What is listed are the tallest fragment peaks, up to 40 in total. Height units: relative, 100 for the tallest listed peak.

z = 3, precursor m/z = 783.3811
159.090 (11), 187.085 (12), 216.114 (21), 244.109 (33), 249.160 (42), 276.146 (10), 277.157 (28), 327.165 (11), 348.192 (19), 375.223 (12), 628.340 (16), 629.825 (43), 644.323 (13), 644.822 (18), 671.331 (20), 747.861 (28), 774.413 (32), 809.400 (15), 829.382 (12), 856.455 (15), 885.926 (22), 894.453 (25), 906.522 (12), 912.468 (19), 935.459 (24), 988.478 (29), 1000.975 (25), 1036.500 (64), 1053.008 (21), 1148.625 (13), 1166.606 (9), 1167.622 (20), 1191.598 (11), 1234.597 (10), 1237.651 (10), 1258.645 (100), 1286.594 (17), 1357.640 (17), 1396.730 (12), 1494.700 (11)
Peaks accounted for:
m/z 249.160: a2
m/z 277.157: b2
m/z 348.192: b3
m/z 671.331: y5
m/z 747.861: y14 2+
m/z 829.382: y15 2+
m/z 885.926: y16 2+
m/z 912.468: y8
m/z 935.459: y17 2+
m/z 1000.975: y18 2+
m/z 1036.500: y19 2+
m/z 1234.597: b11
m/z 1286.594: y12
m/z 1357.640: y13
m/z 1494.700: y14
Proposed sequence: YLAMVLYHAGDMAGAIMQQHK (prob. 0.99)
Mods: none
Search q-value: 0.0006
Precursor neutral mass: 2347.121 Da
Order taken from the database: Y1-L2, G10-D11, M12-A13, G14-I16, M17-K21

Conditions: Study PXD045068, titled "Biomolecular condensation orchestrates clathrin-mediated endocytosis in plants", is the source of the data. The material is from Arabidopsis thaliana. Conditions of this sample: strain: PSB-D; material: cell suspension culture. Digestion was done with trypsin. MS/MS acquired on Q Exactive.